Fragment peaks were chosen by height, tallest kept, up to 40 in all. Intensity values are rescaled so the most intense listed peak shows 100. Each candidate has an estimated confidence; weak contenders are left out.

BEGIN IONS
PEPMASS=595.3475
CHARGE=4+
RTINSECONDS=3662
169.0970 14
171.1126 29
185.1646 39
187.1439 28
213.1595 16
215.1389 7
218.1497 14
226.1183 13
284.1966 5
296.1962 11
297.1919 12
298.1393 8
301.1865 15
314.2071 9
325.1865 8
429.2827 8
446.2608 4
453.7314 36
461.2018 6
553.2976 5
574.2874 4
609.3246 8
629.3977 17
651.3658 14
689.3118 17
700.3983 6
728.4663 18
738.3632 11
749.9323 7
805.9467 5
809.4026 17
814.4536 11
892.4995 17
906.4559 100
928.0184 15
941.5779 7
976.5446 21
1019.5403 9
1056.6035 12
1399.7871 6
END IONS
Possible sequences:
1. VITLPAGVEVTNKDNVVTVKGPK, firm, 99%
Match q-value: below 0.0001; From protein: Large ribosomal subunit protein uL6 (rplF, Q8DS28); Protein positions: 8-30; Neutral mass: 2377.361 Da; Order taken from the database: V1-I2, G7-V8, T11-K13, N15-V16, T18-V19, G21-K23
Peak assignments: PA internal = 169.0970 | a2 = 185.1646 | IT-CO internal = 187.1439 | b2 = 213.1595 | IT internal = 215.1389 | PAG internal = 226.1183 | b3-H2O = 296.1962 | y3 = 301.1865 | b3 = 314.2071 | PAGV internal = 325.1865 | y4 = 429.2827 | PAGVEV internal = 553.2976 | y6 = 629.3977 | y19 3+ = 651.3658 | y13 2+ = 700.3983 | y7 = 728.4663 | y14 2+ = 749.9323 | y15-NH3 2+ = 805.9467 | y15 2+ = 814.4536 | y17 2+ = 892.4995 | y18 2+ = 928.0184 | y9 = 941.5779 | y19 2+ = 976.5446 | y10 = 1056.6035 | y13 = 1399.7871

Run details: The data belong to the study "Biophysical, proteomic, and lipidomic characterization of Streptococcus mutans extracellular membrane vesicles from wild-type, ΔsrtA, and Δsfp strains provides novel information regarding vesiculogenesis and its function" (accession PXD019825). Sample: Streptococcus mutans serotype C. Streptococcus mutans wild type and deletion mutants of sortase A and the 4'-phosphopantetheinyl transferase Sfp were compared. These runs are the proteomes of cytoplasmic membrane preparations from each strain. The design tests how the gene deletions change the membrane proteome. Experimental condition: material: cytoplasmic membrane; medium: Terleckyj defined medium; genotype: wild type. Cleavage enzyme: trypsin. MS/MS acquired on Q Exactive HF.